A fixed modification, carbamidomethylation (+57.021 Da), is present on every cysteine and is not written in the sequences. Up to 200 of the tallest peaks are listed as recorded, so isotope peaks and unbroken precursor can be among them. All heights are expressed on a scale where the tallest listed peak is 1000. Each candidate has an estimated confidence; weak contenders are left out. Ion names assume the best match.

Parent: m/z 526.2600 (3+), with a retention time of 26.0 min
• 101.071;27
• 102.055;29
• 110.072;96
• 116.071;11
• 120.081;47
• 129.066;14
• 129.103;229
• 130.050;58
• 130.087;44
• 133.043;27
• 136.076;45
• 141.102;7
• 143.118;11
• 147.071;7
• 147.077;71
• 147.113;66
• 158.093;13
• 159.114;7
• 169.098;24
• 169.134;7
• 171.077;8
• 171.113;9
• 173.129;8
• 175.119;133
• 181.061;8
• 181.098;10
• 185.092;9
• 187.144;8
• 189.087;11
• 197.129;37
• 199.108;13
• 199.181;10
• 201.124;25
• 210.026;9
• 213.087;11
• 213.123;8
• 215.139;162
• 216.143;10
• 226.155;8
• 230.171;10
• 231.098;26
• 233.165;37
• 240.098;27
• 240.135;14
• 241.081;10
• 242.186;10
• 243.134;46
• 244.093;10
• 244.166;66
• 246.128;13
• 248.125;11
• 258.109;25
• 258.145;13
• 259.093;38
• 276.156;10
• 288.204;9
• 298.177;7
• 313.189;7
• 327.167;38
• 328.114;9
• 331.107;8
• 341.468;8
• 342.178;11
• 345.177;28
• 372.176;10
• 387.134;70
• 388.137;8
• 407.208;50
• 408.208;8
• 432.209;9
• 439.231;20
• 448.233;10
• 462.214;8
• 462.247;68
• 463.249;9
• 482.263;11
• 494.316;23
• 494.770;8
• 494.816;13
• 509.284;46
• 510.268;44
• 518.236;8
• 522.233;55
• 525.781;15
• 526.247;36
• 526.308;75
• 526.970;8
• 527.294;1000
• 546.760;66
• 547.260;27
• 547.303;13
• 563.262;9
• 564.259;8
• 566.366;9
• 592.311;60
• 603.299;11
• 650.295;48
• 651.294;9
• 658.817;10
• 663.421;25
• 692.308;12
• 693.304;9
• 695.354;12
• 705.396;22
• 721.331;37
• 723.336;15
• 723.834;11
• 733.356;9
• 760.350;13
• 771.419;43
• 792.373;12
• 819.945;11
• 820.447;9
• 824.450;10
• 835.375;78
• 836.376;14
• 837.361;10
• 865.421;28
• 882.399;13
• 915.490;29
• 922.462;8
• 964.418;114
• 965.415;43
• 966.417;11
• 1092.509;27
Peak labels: 175.119 y1, 407.208 y3, 522.233 y4, 650.295 y5, 721.331 y6, 835.375 y7, 964.418 y8, 1092.509 y9, 546.760 y9++, 603.299 y10++, 243.134 b2, 372.176 b3, 158.093 y1-NH3, 658.817 y11-H2O++, 723.336 y12-H2O++, 298.177 b5-H2O++, 215.139 a2, 101.071 Imm-Q, 102.055 Imm-E, 216.143 a2 13C, 408.208 y3 13C, 547.260 y9++ 13C, 651.294 y5 13C, 723.834 y12-H2O++ 13C, 836.376 y7 13C, 965.415 y8 13C, 966.417 y8 13C2
What it could be:
* LEEIKENAQDTMR - 0.99
Modifications: none; Chemical formula: C64H109N19O25S; Precursor error: +1.2 ppm; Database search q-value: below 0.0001; Protein: Torsin-1A-interacting protein 2 (TOR1AIP2, Q8NFQ8); Residues: 196-208; Organism: Homo sapiens; Neutral mass: 1575.758 Da

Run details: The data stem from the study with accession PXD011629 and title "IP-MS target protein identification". Recorded for this sample: material: SDS-PAGE gel band of immunoprecipitate; treatment: immunoprecipitation with monoclonal antibody; extract: antibody pull-down, in-gel digest. The protein sample was treated with trypsin for digestion. Precursors were fragmented using HCD.